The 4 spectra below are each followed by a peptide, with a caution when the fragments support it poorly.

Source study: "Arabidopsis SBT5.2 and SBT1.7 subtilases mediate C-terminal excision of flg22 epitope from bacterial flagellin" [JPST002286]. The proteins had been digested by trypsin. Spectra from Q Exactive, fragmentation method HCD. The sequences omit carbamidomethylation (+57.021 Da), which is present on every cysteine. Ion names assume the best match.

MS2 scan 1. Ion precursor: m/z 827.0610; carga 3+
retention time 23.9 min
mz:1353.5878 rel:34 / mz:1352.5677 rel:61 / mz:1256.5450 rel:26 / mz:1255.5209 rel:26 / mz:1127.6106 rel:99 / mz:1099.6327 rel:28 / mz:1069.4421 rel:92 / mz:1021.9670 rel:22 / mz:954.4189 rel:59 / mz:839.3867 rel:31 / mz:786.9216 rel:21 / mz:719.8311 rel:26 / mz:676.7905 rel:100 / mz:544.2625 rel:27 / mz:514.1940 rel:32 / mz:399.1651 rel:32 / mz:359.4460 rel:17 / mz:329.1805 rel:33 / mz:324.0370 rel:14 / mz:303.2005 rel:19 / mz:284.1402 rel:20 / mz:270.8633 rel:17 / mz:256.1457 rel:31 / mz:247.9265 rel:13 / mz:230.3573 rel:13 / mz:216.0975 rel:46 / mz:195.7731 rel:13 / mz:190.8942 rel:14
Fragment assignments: 303.20 (y3 +GVK), 839.39 (y8), 954.42 (y9 +D), 1069.44 (y10 +D), 1255.52 (y11 +W), 1352.57 (y12 +P), 676.79 (y12^2), 1127.61 (b12), 216.10 (internal-SQ), 256.15 (internal-PW-CO), 284.14 (internal-PW), 329.18 (internal-SQL), 399.17 (internal-PWD), 514.19 (internal-PWDD)
Assignment: KSQLVGGLTGGEPWDDGSNYDGVK (probable, 90%)

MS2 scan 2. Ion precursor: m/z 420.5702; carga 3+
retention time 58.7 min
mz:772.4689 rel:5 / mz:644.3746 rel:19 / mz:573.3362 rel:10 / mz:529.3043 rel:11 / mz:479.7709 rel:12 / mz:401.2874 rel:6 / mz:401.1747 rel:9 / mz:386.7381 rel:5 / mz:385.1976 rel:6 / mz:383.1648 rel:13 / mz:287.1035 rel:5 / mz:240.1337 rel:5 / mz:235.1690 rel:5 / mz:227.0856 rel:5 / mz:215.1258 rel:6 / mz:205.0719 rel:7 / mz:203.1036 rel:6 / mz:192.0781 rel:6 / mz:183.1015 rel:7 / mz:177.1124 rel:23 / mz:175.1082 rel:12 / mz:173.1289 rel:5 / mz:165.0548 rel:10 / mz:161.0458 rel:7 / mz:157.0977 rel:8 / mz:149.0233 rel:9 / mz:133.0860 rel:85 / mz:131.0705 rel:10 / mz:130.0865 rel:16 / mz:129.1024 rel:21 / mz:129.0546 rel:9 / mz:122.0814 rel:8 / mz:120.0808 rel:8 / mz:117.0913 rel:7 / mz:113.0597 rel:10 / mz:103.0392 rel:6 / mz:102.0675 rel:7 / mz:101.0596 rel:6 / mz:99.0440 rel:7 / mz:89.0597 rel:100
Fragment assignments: 401.29 (y3 +IIR), 573.34 (y5 +GD), 644.37 (y6 +A), 772.47 (y7 +K), 386.74 (y7^2), 479.77 (y9^2 +GE), 529.30 (y10^2 +V), 203.10 (b2 +TT), 175.11 (a2)
Assignment: TTVGEKAGDIIR (confident, 99%)

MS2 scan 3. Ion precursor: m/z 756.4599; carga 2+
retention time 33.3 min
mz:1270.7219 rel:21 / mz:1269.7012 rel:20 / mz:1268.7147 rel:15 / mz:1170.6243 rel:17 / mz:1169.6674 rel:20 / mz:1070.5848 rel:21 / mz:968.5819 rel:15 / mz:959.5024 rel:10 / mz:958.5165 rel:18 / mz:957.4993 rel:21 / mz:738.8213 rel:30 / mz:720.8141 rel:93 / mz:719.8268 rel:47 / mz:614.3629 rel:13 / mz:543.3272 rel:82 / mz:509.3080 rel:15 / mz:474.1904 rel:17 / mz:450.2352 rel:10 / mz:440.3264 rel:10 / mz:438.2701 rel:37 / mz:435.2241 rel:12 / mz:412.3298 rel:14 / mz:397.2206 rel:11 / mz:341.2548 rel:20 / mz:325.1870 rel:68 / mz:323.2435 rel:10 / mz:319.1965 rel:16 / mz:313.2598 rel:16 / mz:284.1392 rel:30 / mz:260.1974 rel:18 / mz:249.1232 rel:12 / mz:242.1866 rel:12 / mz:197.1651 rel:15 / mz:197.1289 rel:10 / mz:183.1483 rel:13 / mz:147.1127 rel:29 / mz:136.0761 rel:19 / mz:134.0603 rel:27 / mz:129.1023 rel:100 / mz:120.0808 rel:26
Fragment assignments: 147.11 (y1 +K), 260.20 (y2 +I), 543.33 (y4 +PW), 614.36 (y5 +A), 957.50 (y8 +DDL), 1070.58 (y9 +L), 1169.67 (y10 +V), 1268.71 (y11 +V), 242.19 (b2 +KL), 341.25 (b3 +V), 440.33 (b4 +V), 129.10 (y1-H2O), 323.24 (b3-H2O), 313.26 (a3), 412.33 (a4), 397.22 (internal-PWI)
Assignment: KLVVLDDLAPWIK via the M+2 peak (confident, 99%)

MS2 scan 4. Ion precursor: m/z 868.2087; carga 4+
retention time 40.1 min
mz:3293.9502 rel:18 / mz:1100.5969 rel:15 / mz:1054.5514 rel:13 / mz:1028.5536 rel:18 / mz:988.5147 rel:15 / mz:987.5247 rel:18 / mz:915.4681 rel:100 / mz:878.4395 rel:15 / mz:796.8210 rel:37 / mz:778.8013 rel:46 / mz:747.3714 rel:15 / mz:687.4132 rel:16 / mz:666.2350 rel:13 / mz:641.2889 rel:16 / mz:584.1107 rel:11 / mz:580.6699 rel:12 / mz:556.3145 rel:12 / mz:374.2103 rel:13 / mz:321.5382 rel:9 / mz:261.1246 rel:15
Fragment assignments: 747.37 (y6), 915.47 (y8 +PA), 1028.55 (y9 +L), 261.12 (b2 +IM(ox)), 374.21 (b3 +L), 687.41 (b6 +ITV), 987.52 (b9 +GNE), 1100.60 (b10 +I)
Assignment: IM(ox)LITVGNEILMSNDPNLVNQLLPAMQNVQK via the M+3 peak (likely, 75%); or another sequence or form (unlikely, 25%)